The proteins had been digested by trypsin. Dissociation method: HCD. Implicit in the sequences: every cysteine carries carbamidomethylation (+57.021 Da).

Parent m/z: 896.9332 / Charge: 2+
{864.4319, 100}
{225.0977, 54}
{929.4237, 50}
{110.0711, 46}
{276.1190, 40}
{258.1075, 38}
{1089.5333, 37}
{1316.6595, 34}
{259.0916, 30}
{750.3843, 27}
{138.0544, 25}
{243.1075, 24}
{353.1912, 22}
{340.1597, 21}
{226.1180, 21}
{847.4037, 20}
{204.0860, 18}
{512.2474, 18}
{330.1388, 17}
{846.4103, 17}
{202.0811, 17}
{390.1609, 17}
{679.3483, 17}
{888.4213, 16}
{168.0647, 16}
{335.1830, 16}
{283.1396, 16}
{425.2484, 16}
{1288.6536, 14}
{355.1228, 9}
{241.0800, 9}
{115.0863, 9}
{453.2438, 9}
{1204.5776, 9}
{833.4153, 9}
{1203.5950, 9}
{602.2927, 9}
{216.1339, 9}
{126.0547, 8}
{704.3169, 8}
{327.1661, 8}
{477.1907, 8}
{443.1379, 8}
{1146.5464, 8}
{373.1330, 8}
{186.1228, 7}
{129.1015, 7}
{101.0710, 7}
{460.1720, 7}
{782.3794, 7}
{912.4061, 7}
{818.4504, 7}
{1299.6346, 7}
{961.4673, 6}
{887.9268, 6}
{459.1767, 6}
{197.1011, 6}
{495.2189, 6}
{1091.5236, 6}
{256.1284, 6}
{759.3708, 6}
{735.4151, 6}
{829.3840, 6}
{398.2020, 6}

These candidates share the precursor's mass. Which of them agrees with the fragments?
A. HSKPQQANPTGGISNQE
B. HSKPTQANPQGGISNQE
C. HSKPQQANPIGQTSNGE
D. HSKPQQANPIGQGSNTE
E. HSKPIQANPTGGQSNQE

B
Count of matched b and y ions: 12 for A, 17 for B, 2 for C, 2 for D and 7 for E.

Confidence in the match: 0.99
Fragment assignments:
  864.4319 b8+
  225.0977 b2+
  929.4237 y9+
  110.0711 H immonium
  276.1190 y2+
  258.1075 y2-H2O+
  1089.5333 b10+
  1316.6595 b13+
  259.0916 y2-NH3+
  750.3843 b7+
  243.1075 internal NQ
  353.1912 b3+
  340.1597 internal NPQ
  226.1180 internal PQ
  847.4037 b8-NH3+
  330.1388 internal SNQ
  846.4103 b8-H2O+
  202.0811 internal SN
  390.1609 y3+
  679.3483 b6+
  888.4213 precursor-NH3++
  335.1830 b3-H2O+
  283.1396 internal ANP
  453.2438 internal PQGGI
  1203.5950 b12+
  602.2927 b12++
  216.1339 internal SK
  704.3169 y7+
  327.1661 internal PTQ
  477.1907 y4+
  1146.5464 b11+
  373.1330 y3-NH3+
  101.0710 Q immonium
  460.1720 y4-NH3+
  912.4061 y9-NH3+
  1299.6346 b13-NH3+
  961.4673 b9+
  887.9268 precursor-H2O++
  459.1767 y4-H2O+
  197.1011 a2+
  759.3708 b15++
  398.2020 internal PTQA